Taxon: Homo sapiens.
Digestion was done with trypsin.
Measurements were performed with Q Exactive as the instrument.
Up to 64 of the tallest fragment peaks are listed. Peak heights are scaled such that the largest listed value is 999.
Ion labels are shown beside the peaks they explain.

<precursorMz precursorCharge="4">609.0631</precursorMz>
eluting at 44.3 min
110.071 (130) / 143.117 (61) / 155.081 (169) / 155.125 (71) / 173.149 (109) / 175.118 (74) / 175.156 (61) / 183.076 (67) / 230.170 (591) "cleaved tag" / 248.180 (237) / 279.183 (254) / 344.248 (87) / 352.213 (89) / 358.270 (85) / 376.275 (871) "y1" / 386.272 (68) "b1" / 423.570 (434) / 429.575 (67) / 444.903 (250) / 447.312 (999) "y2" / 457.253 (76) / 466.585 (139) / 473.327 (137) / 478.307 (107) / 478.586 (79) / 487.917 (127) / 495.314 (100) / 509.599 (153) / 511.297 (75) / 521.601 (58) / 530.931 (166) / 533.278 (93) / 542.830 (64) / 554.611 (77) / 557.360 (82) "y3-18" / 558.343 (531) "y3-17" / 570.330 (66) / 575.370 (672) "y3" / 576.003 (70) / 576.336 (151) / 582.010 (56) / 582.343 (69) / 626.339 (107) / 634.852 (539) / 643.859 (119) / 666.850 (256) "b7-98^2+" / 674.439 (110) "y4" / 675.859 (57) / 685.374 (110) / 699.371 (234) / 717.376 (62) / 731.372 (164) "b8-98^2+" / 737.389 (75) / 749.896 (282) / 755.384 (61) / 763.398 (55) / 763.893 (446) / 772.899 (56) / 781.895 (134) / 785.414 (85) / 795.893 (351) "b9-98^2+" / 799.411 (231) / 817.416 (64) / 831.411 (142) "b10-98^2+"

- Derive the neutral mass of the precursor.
  Mass (neutral) 2432.223 Da, computed as (m/z − 1.00728) × 4.

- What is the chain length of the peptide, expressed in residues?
  14 residues long.

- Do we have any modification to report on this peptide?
  Yes. To report: a TMT 6/10/11-plex tag on the N-terminus, a TMT 6/10/11-plex tag on K2, oxidation on M3, phosphorylation on S6 and a TMT 6/10/11-plex tag on K14.

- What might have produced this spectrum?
  1. (+229.16)-RK(+229.16)M(+15.99)EES(+79.97)DEEAVQAK(+229.16)	99%